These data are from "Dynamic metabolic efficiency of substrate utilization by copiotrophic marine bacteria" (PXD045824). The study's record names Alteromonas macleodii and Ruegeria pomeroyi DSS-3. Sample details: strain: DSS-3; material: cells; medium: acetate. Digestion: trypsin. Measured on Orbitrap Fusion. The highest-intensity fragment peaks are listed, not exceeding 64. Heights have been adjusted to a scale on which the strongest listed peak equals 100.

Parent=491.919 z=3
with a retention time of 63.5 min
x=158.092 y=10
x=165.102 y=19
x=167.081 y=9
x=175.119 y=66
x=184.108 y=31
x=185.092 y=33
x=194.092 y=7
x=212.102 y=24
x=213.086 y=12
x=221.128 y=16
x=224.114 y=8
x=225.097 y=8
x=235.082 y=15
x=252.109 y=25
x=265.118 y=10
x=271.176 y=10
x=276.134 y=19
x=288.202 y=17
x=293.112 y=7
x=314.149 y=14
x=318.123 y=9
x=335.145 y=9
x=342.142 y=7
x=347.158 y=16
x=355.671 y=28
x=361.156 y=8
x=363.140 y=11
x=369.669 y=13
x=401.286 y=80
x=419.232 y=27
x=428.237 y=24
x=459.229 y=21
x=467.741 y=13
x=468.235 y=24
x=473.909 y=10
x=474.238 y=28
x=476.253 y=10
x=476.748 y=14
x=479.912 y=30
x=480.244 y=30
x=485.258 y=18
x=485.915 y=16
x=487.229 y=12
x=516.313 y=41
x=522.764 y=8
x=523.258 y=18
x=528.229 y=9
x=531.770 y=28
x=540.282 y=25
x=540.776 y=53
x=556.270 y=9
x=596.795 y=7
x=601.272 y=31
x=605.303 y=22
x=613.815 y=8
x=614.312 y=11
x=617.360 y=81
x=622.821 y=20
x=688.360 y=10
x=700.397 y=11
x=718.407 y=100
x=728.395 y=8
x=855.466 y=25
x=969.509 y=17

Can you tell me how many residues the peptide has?
12 residues in total.

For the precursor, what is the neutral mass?
It comes to 1472.735 Da, via (m/z − 1.00728) × 3.

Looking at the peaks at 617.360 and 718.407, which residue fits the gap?
Here the gap is 101.047, a match for threonine (T) with its residue mass of 101.048.

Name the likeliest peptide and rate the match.
QTFQNHTTDLIR
Confidence: 99%
Alternative assignments: none

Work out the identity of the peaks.
* 175.119 = y1+
* 288.202 = y2+
* 401.286 = y3+
* 516.313 = y4+
* 617.360 = y5+
* 718.407 = y6+
* 855.466 = y7+
* 428.237 = y7++
* 969.509 = y8+
* 485.258 = y8++
* 622.821 = y10++
* 158.092 = y1-NH3+
* 271.176 = y2-NH3+
* 700.397 = y6-H2O+
* 419.232 = y7-H2O++
* 476.253 = y8-H2O++
* 476.748 = y8-NH3++
* 540.282 = y9-H2O++
* 540.776 = y9-NH3++
* 613.815 = y10-H2O++
* 614.312 = y10-NH3++
* 212.102 = b2-H2O+
* 213.086 = b2-NH3+
* 487.229 = b4-H2O+
* 601.272 = b5-H2O+
* 369.669 = b6-H2O++
* 528.229 = b9-H2O++
* 485.915 = prec-H2O+++
* 224.114 = internal-NH-CO
* 252.109 = internal-NH
* 276.134 = internal-FQ

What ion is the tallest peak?
m/z: 718.407 | Ion: y6+ | Description: the last 6 residues (TTDLIR), charge 1+

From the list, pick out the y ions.
y1, y2, y3, y4, y5, y6, y7, y8 and y10.

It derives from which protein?
Type I secretion target repeat protein (SPO3673, Q5LM90, Ruegeria pomeroyi), residues 250 to 261.